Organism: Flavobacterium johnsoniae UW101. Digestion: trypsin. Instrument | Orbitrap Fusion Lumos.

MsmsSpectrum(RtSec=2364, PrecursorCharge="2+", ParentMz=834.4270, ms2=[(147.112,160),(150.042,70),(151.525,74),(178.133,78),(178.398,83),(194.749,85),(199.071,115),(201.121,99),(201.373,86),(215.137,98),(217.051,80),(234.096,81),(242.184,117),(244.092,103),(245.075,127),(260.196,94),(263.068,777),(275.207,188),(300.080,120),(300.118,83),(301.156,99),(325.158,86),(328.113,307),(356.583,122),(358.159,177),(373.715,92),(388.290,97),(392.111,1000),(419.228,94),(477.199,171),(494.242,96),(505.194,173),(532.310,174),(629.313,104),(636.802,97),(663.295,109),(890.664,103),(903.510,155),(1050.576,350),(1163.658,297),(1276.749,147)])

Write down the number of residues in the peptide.
A total of 14 residues.

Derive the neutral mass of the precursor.
Result 1666.839 Da; calc: (m/z − 1.00728) × 2.

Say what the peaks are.
392.11 -> b3, 263.07 -> b2, 1050.58 -> y9, 328.11 -> b3-CH4SO, 1163.66 -> y10, 275.21 -> y2, 358.16 -> int(DEI), 505.19 -> b4, 477.20 -> a4, 147.11 -> y1, 903.51 -> y8, 1276.75 -> y11, 245.08 -> int(DE), 242.18 -> int(LK), 199.07 -> b2-CH4SO, 388.29 -> y3, 419.23 -> int(LFSA)

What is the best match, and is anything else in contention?
M[+15.9949]DEILFSAIEDLKK
Confidence: almost certain, 99%

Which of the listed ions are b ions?
b2, b3 and b4.